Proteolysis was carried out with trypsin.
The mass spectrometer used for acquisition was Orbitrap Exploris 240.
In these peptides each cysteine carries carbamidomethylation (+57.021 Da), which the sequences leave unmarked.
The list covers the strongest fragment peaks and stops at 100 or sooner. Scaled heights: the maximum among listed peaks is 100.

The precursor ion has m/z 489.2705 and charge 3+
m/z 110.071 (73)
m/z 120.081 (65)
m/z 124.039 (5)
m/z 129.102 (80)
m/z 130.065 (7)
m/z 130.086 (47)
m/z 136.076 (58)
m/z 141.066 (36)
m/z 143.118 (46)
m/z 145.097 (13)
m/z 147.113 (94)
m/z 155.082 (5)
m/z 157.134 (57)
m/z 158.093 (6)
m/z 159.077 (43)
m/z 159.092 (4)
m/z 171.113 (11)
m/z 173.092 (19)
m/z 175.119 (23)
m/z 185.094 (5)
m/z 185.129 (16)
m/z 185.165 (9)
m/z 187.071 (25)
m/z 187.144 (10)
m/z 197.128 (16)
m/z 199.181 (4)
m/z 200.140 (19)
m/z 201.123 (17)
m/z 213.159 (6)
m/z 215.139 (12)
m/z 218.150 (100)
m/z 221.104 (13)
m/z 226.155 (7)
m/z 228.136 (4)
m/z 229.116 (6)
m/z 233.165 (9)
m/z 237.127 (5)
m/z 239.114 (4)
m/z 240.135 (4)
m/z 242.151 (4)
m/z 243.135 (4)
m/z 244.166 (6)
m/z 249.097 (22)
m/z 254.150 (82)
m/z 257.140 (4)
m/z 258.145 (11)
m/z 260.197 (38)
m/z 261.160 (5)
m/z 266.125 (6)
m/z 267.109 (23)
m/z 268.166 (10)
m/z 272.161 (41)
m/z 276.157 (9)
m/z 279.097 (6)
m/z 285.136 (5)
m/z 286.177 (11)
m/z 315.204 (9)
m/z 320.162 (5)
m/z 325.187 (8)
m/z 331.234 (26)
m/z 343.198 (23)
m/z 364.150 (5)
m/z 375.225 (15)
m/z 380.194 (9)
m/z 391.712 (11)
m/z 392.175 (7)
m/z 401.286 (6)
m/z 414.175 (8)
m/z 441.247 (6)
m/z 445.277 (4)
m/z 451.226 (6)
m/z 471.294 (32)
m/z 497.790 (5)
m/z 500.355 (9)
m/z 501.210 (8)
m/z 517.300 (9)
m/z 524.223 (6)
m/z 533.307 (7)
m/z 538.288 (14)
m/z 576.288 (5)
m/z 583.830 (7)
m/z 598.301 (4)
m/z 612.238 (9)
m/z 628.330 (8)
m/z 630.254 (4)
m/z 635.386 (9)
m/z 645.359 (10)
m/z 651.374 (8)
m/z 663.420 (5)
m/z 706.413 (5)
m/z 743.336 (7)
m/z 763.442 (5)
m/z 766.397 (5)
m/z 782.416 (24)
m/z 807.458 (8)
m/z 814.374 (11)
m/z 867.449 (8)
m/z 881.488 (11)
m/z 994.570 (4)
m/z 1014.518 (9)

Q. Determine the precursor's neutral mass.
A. It comes to 1464.790 Da, via (m/z − 1.00728) × 3.

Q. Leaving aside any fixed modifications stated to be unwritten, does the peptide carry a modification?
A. No.

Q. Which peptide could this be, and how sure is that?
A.
- GELTALVHQLQEK	very high

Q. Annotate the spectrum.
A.
110.071: H immonium
129.102: y1-H2O
130.086: y1-NH3
147.113: y1
159.077: a2
187.071: b2
258.145: y2-H2O
268.166: internal LTA-H2O
272.161: a3
276.157: y2
286.177: internal LTA
391.712: y6^2+
441.247: y7^2+
497.790: y8^2+
517.300: y4
533.307: y9^2+
583.830: y10^2+
628.330: y5-NH3
645.359: y5
782.416: y6
881.488: y7
994.570: y8
Likely interfering peptide: ALEHFTDLYDIK (3+, m/z 488.92): b2 185.129, y2 260.197, y3 375.225, y4 538.288, b5 598.301, y5 651.374, y6 766.397, b7 814.374, y7 867.449, y8 1014.518